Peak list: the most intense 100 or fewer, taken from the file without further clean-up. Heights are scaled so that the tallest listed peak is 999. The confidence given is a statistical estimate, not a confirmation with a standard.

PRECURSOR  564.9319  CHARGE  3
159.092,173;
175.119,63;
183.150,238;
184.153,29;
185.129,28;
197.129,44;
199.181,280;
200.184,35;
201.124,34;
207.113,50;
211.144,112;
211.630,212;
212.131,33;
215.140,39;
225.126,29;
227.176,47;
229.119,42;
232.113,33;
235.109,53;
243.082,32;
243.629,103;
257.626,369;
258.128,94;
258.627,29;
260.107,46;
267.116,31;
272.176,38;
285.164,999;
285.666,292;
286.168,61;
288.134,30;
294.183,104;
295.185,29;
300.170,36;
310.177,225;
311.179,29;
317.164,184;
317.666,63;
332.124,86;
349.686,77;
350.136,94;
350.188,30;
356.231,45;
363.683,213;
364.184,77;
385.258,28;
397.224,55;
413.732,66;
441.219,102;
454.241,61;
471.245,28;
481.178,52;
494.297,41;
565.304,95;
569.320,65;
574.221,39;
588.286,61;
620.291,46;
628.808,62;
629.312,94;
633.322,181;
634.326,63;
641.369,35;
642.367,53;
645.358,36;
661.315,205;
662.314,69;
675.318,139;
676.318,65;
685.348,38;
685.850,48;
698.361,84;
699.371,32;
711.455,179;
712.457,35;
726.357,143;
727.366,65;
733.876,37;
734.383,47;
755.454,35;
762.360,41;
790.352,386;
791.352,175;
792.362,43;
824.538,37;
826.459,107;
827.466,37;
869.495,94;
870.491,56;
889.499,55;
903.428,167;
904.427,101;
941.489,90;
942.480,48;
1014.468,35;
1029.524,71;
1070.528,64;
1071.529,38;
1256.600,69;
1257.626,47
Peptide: RLD[Dehydrated]M[Oxidation]FELDSFMYK (85%)
Chemical formula: C77H113N17O22S2
Monoisotopic mass: 1691.7688 Da
Matched intensity: 33%
Order not fixed by the main ion series: R1-M4, Y12-K13
Marked peaks:
* 257.626 = b4^2
* 258.128 = b4^2 isotope
* 258.627 = b4^2 2nd isotope
* 310.177 = y2
* 311.179 = y2 isotope
* 332.124 = DSF-H2O internal
* 350.136 = DSF internal
* 441.219 = y3
* 481.178 = DSFM internal
* 588.286 = y4
* 633.322 = a5
* 634.326 = a5 isotope
* 661.315 = b5
* 662.314 = b5 isotope
* 675.318 = y5
* 676.318 = y5 isotope
* 726.357 = b6-CH4SO
* 727.366 = b6-CH4SO isotope
* 762.360 = a6
* 790.352 = b6
* 791.352 = b6 isotope
* 792.362 = b6 2nd isotope
* 903.428 = b7
* 904.427 = b7 isotope
* 1014.468 = y8-H2O

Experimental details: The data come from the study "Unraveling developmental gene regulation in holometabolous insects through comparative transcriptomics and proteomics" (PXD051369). Organism: Bombyx mori. Conditions of this sample: material: whole animal; time: pupa, day 3 post-pupation; stage: pupa. Protease: trypsin. The mass spectrometer used was Orbitrap Exploris 480, with HCD as the fragmentation method.